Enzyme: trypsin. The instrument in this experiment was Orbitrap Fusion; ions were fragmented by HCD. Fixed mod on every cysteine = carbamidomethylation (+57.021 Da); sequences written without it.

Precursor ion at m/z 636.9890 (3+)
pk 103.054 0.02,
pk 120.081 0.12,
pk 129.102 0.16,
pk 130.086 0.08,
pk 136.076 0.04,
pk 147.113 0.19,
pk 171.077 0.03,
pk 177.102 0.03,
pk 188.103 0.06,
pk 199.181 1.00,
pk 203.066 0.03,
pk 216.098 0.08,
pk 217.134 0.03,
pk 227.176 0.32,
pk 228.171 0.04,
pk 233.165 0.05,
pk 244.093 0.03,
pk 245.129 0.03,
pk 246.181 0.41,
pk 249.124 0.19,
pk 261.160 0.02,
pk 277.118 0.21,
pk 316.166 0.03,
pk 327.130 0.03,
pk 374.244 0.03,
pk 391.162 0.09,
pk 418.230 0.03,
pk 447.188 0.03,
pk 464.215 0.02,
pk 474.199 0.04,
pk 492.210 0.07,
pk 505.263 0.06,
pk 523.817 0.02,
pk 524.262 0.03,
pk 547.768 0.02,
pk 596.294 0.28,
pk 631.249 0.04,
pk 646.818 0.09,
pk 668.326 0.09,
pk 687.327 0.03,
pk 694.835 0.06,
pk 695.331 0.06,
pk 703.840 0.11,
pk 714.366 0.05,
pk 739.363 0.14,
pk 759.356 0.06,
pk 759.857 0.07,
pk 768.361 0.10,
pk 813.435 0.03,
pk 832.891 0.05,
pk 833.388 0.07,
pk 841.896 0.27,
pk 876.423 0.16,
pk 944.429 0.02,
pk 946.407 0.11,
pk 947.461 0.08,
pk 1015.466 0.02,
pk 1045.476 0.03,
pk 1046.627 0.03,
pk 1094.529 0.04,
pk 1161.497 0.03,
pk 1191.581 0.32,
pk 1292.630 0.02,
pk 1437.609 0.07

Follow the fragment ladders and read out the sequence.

Precursor at m/z 636.9890 and 3+, hence neutral mass 1907.945 Da.

Here is the y series, read from the C-terminus and starting from water plus a proton (19.018):
y1 147.113: +128.095 = K
y2 246.181: +99.068 = V
y4 418.230: +172.049 = a gap, perhaps D + G
y5 505.263: +87.033 = S
y6 668.326: +163.063 = Y
y7 739.363: +71.037 = A
y8 876.423: +137.060 = H
y9 947.461: +71.038 = A
y10 1094.529: +147.068 = F
y11 1191.581: +97.052 = P
y12 1292.630: +101.049 = T
Intact peptide (MH+) less the final y ion: 616.32 = unidentified residues

b ladder as read from the N-terminus, with a proton (1.007) as the base:
b2 227.176: +226.169 = tentatively L/I + L/I
b3 374.244: +147.068 = F

From b 374.244, y 1292.630 and the neutral mass: 243.09 = a gap, perhaps D + Q, or E + N, or G + W

Reading, N- to C-terminus: {226.169}F{243.09}TPFAHAYS{172.049}VK (unresolved stretches are given as masses).

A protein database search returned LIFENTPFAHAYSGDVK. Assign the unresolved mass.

- LI: calculated 226.168, observed 226.169
- EN: calculated 243.086, observed 243.09
- GD: calculated 172.048, observed 172.049
Calculated mass 1907.942 Da; observed 1907.945 Da.

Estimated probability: 99%
Fragment ions: imm F (120.081); y1-H2O (129.102); y1-NH3 (130.086); imm Y (136.076); y1 (147.113); internal-NT-CO (188.103); a2 (199.181); internal-NT (216.098); internal-PF-CO (217.134); b2 (227.176); y2-H2O (228.171); internal-IF-CO (233.165); internal-EN (244.093); internal-PF (245.129); y2 (246.181); internal-FE-CO (249.124); internal-IF (261.160); internal-FE (277.118); internal-PFA (316.166); b3 (374.244); internal-FEN (391.162); y4 (418.230); internal-FENT (492.210); y5 (505.263); internal-PFAHA (524.262); y10^2 (547.768); y11^2 (596.294); y12^2 (646.818); y6 (668.326); internal-PFAHAY (687.327); y13-H2O^2 (694.835); y13-NH3^2 (695.331); y13^2 (703.840); y7 (739.363); y14-H2O^2 (759.356); y14-H2O^2 isotope (759.857); y14^2 (768.361); y15-H2O^2 (832.891); y15-NH3^2 (833.388); y15^2 (841.896); y8 (876.423); y9 (947.461); y10 (1094.529); y11 (1191.581); y12 (1292.630)